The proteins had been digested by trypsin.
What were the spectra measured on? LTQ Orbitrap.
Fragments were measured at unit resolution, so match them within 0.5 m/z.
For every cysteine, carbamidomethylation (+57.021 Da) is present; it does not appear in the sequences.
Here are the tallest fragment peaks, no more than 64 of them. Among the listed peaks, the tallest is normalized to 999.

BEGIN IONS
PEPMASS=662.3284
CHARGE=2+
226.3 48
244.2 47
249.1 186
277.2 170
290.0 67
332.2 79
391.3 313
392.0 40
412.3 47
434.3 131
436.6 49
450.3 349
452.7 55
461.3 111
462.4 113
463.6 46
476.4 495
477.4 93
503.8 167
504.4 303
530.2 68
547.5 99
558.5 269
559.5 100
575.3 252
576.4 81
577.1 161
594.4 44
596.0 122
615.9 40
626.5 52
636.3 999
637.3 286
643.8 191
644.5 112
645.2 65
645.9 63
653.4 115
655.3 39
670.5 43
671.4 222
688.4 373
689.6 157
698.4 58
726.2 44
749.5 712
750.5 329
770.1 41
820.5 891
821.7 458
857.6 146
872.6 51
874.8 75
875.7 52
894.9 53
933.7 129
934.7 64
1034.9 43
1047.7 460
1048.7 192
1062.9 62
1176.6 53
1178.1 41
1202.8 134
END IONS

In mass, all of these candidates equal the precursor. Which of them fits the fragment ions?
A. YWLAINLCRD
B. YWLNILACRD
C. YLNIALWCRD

C, namely YLNIALWCRD.

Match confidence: 99%
What each peak is: 636.3 [y4] | 820.5 [y6] | 749.5 [y5] | 476.4 [a4] | 1047.7 [y8] | 688.4 [b6] | 450.3 [y3] | 750.5 [y5 13C] | 391.3 [b3] | 504.4 [b4] | 637.3 [y4 13C] | 575.3 [b5] | 671.4 [b6-NH3] | 1048.7 [y8 13C] | 277.2 [b2] | 689.6 [b6 13C] | 857.6 [b7-NH3] | 933.7 [y7] | 596.0 [b9++] | 653.4 [precursor-H2O++] | 576.4 [b5 13C] | 934.7 [y7 13C] | 670.5 [b6-H2O]